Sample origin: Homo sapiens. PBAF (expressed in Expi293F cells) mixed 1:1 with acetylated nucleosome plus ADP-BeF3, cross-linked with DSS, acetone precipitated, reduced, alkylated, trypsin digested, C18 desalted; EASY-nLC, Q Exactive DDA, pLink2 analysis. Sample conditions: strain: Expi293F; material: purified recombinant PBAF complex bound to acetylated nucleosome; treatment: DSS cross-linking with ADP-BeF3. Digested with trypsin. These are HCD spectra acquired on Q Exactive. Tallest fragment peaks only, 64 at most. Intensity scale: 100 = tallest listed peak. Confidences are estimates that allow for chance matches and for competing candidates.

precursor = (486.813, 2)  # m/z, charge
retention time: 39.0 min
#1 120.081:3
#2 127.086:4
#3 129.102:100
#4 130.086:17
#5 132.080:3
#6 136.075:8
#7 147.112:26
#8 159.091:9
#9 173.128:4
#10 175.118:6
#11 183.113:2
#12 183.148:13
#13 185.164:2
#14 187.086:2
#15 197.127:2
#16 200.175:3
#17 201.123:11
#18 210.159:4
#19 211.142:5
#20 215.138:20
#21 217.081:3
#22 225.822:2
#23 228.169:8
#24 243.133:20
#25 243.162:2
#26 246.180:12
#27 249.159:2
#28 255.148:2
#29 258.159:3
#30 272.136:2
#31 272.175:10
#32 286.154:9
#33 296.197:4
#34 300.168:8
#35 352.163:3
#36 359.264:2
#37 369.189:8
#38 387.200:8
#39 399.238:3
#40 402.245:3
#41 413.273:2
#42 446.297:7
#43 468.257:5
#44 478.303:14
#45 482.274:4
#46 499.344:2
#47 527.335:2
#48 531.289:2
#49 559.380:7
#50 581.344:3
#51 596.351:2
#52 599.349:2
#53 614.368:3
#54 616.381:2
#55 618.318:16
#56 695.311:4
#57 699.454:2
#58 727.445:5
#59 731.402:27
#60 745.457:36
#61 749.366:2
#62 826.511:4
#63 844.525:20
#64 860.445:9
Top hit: KVWLSIVK
Estimated confidence: very high, 99%
Not ruled out: nothing close
PTMs: none
Elemental formula: C48H81N11O10
Calculated mass: 971.6168 Da
Protein's organism: Homo sapiens
Order not fixed by the main ion series: none
Identified fragments: y1-H2O (129.102), y6 (745.457), y1 (147.112), y7 (844.525), y4-NH3++ (215.138), y1-NH3 (130.086), precursor-NH3++ (478.303), y2 (246.180), immonium W (159.091), int WLS (387.200), int WLS-H2O (369.189), b2 (228.169), y5 (559.380), y4 (446.297), b6 (727.445), b2-NH3 (211.142), b7 (826.511), b2-H2O (210.159), b5 (614.368), int VWL (399.238), a2 (200.175), b4 (527.335), y3 (359.264), int LSIV (413.273), b5-H2O (596.351), a6 (699.454)